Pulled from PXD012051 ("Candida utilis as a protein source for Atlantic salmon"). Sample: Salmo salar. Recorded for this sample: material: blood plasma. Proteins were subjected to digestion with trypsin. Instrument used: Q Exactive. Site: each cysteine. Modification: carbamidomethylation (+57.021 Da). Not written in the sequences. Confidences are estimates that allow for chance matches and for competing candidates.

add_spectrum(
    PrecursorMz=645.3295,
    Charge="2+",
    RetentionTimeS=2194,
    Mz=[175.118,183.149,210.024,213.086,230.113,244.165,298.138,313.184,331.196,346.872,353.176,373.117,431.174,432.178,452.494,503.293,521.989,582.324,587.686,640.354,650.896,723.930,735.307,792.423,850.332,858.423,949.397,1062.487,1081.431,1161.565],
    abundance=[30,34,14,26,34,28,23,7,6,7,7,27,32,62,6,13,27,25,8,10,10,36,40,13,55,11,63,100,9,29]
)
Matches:
#1 KVLVDEVCGDR 99%
Molecular formula: C53H92N16O19S | Matched intensity: 40% | From protein: Albumin 2-like (LOC106570911, A0A1S3M7K5) | Organism: Salmo salar | Measured neutral mass: 1288.644 Da
Annotation: 175.118 [y1]; 735.307 [y6]; 850.332 [y7]; 949.397 [y8]; 1062.487 [y9]; 1161.565 [y10]